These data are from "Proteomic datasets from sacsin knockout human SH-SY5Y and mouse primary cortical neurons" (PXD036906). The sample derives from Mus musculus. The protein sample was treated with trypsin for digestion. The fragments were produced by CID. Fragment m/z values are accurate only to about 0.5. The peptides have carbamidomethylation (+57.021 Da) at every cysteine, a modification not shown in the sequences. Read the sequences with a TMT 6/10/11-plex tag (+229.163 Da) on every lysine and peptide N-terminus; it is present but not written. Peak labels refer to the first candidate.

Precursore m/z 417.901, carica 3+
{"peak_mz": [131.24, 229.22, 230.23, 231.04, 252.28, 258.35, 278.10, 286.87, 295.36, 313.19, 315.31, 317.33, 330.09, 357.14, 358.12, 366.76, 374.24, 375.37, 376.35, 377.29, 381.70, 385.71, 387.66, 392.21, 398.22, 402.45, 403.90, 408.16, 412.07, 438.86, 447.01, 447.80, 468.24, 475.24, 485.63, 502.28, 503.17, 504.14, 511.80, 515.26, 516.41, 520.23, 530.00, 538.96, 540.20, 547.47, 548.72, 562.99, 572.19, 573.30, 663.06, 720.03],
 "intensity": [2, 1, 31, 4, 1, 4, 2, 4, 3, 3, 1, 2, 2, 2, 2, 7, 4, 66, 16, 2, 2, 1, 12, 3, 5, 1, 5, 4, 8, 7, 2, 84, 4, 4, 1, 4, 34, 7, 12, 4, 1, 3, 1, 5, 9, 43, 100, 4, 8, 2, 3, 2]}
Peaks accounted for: 375.37 -> y4++, 503.17 -> b3, 412.07 -> p-H2O+++, 572.19 -> y3-NH3, 438.86 -> b6++, 504.14 -> b3 M+1, 468.24 -> y6++, 374.24 -> b2, 475.24 -> a3, 295.36 -> y3++, 573.30 -> y3-NH3 M+1
Interpretation: SGECGRK (confidence 99%)
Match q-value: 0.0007; Taxon: Mus musculus; Observed mass: 1250.681 Da